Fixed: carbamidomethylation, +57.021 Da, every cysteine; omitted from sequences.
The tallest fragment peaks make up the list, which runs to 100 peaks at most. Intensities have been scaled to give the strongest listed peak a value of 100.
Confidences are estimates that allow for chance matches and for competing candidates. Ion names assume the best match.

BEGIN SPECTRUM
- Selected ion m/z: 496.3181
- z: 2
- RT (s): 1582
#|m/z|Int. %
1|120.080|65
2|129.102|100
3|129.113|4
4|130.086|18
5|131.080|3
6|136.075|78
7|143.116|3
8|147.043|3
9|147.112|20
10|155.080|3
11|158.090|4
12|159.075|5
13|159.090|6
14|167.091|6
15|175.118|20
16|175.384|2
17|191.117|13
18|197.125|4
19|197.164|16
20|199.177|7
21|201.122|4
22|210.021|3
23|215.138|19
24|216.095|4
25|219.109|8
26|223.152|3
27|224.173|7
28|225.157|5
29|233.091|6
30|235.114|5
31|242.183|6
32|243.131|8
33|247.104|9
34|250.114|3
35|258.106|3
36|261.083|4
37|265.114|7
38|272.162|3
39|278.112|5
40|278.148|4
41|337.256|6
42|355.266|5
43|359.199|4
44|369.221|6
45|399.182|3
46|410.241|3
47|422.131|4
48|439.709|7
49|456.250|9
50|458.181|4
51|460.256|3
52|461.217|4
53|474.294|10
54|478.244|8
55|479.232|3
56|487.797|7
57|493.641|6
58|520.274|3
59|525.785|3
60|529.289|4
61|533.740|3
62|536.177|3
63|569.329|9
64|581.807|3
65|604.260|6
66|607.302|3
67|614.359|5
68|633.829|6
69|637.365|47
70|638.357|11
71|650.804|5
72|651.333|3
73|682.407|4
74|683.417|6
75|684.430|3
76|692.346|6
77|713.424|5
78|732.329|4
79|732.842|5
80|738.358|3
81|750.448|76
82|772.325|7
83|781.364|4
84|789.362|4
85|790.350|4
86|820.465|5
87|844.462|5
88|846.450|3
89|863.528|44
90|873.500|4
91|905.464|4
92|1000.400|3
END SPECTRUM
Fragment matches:
136.08  immonium Y
750.45  y(6)
637.37  y(5)
863.53  y(7)
175.12  y(1)
474.29  y(4)
224.17  b(2)-H2O
487.80  p-NH3++
242.18  b(2)
337.26  b(3)-H2O
225.16  b(2)-NH3
355.27  b(3)
158.09  y(1)-NH3
129.11  immonium R
Shortlist:
  KLIYTVVR (almost certain)
Calculated mass: 990.6226 Da; Backbone bonds with an ion: 5 of 7; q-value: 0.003; From protein: Beta-catenin-like protein hmp-2 (hmp-2, O44326); Residues: 264-271

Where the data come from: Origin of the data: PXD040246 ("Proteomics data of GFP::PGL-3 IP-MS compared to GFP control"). The sample comes from Caenorhabditis elegans. Conditions of this sample: material: embryos; treatment: heat stress (26 °C); extract: GFP-Trap immunoprecipitation. Digestion protease: trypsin. Instrument: Orbitrap Exploris 480, HCD.